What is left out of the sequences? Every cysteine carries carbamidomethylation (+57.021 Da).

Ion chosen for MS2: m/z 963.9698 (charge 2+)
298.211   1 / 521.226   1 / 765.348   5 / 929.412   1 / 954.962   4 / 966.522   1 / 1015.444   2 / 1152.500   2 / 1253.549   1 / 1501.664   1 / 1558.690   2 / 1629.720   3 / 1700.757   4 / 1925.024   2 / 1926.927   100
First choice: LLAAGTFTHSYPFCWR
How sure: secure, 99%
Modified residues: only the fixed ones | Molecular formula: C91H127N23O22S | Monoisotopic mass: 1925.9247 Da | Mass error: +0.2 ppm | Matched intensity: 96% | Bonds covered: 9 of 15 | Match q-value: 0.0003 | Protein's organism: Mus musculus | Order not shown by the fragments: T6-F7, S10-Y11, P12-F13, C14-R16
Matched peaks: 298.211 is b3; 521.226 is y3; 765.348 is y5; 954.962 is precursor-H2O++; 1015.444 is y7; 1152.500 is y8; 1253.549 is y9; 1501.664 is y11; 1558.690 is y12; 1629.720 is y13; 1700.757 is y14; 1926.927 is precursor

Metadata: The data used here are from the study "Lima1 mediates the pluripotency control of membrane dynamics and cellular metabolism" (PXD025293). Material from Mus musculus was analysed. Sample conditions: treatment: proximity-dependent biotinylation of Lima1 interactors; extract: anti-biotin antibody enrichment of biotinylated peptides. Protease for the digest: trypsin. The data come from timsTOF Pro. The peak lists were processed by MaxQuant, which moves fragments of known charge to their 1+ m/z.